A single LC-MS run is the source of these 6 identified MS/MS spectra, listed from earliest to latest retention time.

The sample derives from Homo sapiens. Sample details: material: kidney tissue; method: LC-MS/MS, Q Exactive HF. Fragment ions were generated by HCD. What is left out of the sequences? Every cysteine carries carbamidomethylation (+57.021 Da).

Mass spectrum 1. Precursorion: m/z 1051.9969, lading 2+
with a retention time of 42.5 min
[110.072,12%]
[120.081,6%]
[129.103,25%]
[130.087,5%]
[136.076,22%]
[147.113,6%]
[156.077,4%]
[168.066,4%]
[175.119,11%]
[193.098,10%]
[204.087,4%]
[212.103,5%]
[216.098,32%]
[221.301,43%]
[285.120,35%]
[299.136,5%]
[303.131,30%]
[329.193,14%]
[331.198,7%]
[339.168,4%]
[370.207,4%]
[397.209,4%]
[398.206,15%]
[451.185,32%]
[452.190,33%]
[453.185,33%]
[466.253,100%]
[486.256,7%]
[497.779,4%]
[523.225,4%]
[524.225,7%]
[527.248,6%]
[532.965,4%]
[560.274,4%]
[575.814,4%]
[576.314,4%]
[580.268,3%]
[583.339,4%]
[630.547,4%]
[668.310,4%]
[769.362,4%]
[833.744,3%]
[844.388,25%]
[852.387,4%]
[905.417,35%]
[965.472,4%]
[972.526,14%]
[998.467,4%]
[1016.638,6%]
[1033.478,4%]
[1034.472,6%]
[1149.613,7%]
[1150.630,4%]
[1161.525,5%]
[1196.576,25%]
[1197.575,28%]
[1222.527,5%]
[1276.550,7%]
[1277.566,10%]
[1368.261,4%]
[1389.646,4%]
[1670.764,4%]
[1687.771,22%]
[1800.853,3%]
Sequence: SQSLPNSLDYTQTSDPGRH [90%]
Modifications: none
Bond coverage: 11 of 18
Taxon: Homo sapiens
Ion assignments: 156.077 is y(1)+, 466.253 is y(4)+, 668.310 is y(6)+, 769.362 is y(7)+, 998.467 is y(9)+, 1161.525 is y(10)+, 1276.550 is y(11)+, 1389.646 is y(12)+, 1687.771 is y(15)+, 844.388 is y(15)++, 1800.853 is y(16)+, 216.098 is b(2)+, 303.131 is b(3)+, 285.120 is b(3)-H2O+, 398.206 is b(4)-H2O+, 212.103 is internal PN, 299.136 is internal PNS, 527.248 is internal PNSLD, 110.072 is immonium H, 136.076 is immonium Y

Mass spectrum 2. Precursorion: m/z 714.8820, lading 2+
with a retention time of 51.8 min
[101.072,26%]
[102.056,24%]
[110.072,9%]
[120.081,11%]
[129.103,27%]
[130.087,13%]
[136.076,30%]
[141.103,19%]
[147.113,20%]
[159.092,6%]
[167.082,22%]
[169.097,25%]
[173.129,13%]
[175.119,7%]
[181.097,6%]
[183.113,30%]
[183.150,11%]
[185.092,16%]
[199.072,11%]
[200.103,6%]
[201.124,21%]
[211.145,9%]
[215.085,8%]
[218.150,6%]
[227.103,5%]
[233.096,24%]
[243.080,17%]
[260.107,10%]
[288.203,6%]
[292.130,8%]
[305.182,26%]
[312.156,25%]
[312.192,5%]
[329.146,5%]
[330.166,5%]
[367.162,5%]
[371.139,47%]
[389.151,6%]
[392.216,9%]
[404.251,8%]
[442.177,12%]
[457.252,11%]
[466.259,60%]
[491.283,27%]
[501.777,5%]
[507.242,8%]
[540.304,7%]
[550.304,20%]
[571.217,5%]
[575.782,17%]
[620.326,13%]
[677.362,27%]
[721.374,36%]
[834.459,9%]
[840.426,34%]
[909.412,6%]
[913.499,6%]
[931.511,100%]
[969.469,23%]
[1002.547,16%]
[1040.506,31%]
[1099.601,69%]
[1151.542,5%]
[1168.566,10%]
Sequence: LSEPAPLTLDTSGK [99%]
Modifications: none
Bond coverage: 10 of 13
Ion assignments: 147.113 is y(1)+, 392.216 is y(4)+, 507.242 is y(5)+, 620.326 is y(6)+, 721.374 is y(7)+, 834.459 is y(8)+, 931.511 is y(9)+, 466.259 is y(9)++, 1002.547 is y(10)+, 501.777 is y(10)++, 1099.601 is y(11)+, 550.304 is y(11)++, 201.124 is b(2)+, 330.166 is b(3)+, 129.103 is y(1)-H2O+, 130.087 is y(1)-NH3+, 913.499 is y(9)-H2O+, 457.252 is y(9)-H2O++, 183.113 is b(2)-H2O+, 312.156 is b(3)-H2O+, 173.129 is a(2)+, 141.103 is internal PA-CO, 169.097 is internal PA, 183.150 is internal PL-CO, 211.145 is internal PL, 227.103 is internal EP, 312.192 is internal PLT, 540.304 is internal PLTLD, 102.056 is immonium E
Another precursor seems to contribute: EMQAEYWSVSAK (2+), giving 218.150 is y(2)+, 305.182 is y(3)+, 389.151 is b(3)+, 404.251 is y(4)+, 491.283 is y(5)+, 677.362 is y(6)+, 840.426 is y(7)+, 969.469 is y(8)+, 1040.506 is y(9)+, 1168.566 is y(10)+

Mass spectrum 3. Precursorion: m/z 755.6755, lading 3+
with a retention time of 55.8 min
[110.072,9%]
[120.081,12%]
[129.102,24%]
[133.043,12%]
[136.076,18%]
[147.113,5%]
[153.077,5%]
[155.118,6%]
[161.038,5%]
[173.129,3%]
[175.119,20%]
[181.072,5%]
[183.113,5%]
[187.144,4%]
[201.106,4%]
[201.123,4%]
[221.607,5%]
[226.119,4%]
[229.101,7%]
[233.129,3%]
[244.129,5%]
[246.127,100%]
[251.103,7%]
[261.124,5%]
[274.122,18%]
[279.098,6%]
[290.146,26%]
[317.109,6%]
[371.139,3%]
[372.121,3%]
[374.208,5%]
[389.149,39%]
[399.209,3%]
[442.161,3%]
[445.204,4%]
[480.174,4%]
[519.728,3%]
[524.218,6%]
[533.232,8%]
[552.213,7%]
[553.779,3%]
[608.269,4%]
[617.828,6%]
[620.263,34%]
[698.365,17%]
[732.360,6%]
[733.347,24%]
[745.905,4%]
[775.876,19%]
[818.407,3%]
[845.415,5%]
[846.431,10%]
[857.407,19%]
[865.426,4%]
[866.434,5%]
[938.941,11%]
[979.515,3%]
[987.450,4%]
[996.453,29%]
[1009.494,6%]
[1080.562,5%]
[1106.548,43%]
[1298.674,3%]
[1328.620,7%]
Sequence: CIDYYSGGDKPYLISGADDR [99%]
Modifications: only the fixed ones
Bond coverage: 14 of 19
Taxon: Homo sapiens
Ion assignments: 175.119 is y(1)+, 290.146 is y(2)+, 533.232 is y(5)+, 620.263 is y(6)+, 733.347 is y(7)+, 846.431 is y(8)+, 1009.494 is y(9)+, 1106.548 is y(10)+, 553.779 is y(10)++, 617.828 is y(11)++, 732.360 is y(14)++, 775.876 is y(15)++, 857.407 is y(16)++, 938.941 is y(17)++, 996.453 is y(18)++, 274.122 is b(2)+, 389.149 is b(3)+, 552.213 is b(4)+, 987.450 is y(18)-H2O++, 371.139 is b(3)-H2O+, 133.043 is a(1)+, 246.127 is a(2)+, 524.218 is a(4)+, 173.129 is internal IS-CO, 183.113 is internal IS-H2O, 201.123 is internal IS, 233.129 is internal PY-CO, 244.129 is internal DK, 251.103 is internal YS, 261.124 is internal PY, 279.098 is internal DY, 317.109 is internal SGGD, 374.208 is internal PYL, 442.161 is internal DYY, 136.076 is immonium Y

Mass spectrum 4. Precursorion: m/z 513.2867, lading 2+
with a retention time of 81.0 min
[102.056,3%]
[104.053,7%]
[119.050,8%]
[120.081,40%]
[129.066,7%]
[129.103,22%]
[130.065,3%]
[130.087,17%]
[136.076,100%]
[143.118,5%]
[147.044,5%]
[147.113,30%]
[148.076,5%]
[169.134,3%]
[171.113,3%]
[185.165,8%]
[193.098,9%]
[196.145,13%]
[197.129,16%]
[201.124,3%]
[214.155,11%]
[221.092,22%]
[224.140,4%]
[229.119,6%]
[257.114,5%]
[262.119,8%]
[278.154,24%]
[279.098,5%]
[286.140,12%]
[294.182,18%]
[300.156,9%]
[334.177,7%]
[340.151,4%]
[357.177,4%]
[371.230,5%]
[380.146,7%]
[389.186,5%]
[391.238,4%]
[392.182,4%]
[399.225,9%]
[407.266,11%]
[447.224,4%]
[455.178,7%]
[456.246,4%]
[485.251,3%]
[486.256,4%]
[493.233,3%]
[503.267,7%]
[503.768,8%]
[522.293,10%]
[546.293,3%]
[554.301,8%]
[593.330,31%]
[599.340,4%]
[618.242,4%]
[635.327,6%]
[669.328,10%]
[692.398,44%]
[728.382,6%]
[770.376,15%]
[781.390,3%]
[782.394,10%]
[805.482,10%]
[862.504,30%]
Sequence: YGIVADLFK [99%]
Modifications: none
Bond coverage: 8 of 8
Taxon: Homo sapiens
Ion assignments: 147.113 is y(1)+, 294.182 is y(2)+, 407.266 is y(3)+, 522.293 is y(4)+, 593.330 is y(5)+, 692.398 is y(6)+, 805.482 is y(7)+, 862.504 is y(8)+, 221.092 is b(2)+, 334.177 is b(3)+, 129.103 is y(1)-H2O+, 130.087 is y(1)-NH3+, 193.098 is a(2)+, 143.118 is internal GI-CO, 171.113 is internal GI, 201.124 is internal DL-CO, 229.119 is internal DL, 286.140 is internal VAD, 300.156 is internal ADL, 399.225 is internal IVAD, 447.224 is internal ADLF, 120.081 is immonium F, 136.076 is immonium Y

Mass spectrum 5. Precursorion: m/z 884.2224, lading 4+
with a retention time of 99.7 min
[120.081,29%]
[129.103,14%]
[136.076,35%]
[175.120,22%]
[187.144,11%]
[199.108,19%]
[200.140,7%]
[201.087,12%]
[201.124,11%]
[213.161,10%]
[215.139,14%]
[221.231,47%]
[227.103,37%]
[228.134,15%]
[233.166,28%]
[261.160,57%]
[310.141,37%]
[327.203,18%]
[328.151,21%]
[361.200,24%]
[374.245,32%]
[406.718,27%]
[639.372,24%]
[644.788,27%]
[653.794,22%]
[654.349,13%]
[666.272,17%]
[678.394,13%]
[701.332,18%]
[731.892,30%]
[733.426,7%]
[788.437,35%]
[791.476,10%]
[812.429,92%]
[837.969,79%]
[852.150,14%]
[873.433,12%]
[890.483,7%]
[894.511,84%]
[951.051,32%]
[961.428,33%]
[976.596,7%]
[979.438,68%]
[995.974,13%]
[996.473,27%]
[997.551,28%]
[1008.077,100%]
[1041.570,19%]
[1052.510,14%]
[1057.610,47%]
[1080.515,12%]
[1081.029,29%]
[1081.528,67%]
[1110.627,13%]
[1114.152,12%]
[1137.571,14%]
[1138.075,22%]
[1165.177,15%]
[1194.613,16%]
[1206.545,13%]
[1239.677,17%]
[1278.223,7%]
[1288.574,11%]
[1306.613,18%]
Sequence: EALDKDSGYPETLVNLIVLSQHLGKPPEVTNR selected as M+1 [90%]
Modifications: none
Bond coverage: 14 of 31
Taxon: Homo sapiens
Ion assignments: 175.120 is y(1)+, 812.429 is y(7)+, 406.718 is y(7)++, 997.551 is y(9)+, 1110.627 is y(10)+, 731.892 is y(13)++, 788.437 is y(14)++, 837.969 is y(15)++, 894.511 is y(16)++, 951.051 is y(17)++, 1008.077 is y(18)++, 1057.610 is y(19)++, 1114.152 is y(20)++, 852.150 is y(23)+++, 201.087 is b(2)+, 979.438 is b(9)+, 653.794 is b(12)++, 873.433 is b(16)++, 328.151 is b(6)-NH3++, 961.428 is b(9)-H2O+, 1288.574 is b(12)-H2O+, 644.788 is b(12)-H2O++, 701.332 is b(13)-H2O++, 187.144 is internal TL-CO, 199.108 is internal PE-CO, 200.140 is internal NL-CO, 201.124 is internal LS, 213.161 is internal LV, 215.139 is internal TL, 227.103 is internal PE, 228.134 is internal NL, 327.203 is internal LVN, 654.349 is internal PETLVN, 136.076 is immonium Y

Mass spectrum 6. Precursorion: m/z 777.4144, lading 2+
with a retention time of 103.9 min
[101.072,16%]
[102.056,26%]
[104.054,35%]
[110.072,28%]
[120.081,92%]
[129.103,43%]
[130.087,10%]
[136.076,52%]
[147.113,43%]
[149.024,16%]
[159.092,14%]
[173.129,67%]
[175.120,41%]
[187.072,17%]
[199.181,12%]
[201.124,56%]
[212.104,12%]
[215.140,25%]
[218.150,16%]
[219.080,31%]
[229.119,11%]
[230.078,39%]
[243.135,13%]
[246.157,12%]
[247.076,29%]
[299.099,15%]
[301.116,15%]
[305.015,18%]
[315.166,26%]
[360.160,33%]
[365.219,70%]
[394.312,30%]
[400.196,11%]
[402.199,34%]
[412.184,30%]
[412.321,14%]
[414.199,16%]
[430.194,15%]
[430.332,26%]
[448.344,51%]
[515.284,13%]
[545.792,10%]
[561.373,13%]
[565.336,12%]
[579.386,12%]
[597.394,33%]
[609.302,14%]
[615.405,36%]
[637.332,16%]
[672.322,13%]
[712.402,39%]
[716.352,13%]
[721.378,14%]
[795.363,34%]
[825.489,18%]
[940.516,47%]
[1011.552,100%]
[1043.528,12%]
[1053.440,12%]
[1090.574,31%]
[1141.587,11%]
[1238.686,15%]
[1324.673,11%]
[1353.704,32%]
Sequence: ISN[+0.9840]GGLADIFTVFAK [99%]
Modifications: deamidation on N3
Bond coverage: 11 of 14
Taxon: Homo sapiens
Ion assignments: 147.113 is y(1)+, 218.150 is y(2)+, 365.219 is y(3)+, 565.336 is y(5)+, 712.402 is y(6)+, 825.489 is y(7)+, 940.516 is y(8)+, 1011.552 is y(9)+, 1238.686 is y(12)+, 1353.704 is y(13)+, 201.124 is b(2)+, 430.194 is b(5)+, 129.103 is y(1)-H2O+, 130.087 is y(1)-NH3+, 412.184 is b(5)-H2O+, 173.129 is a(2)+, 402.199 is a(5)+, 230.078 is internal N[+0.9840]GG, 120.081 is immonium F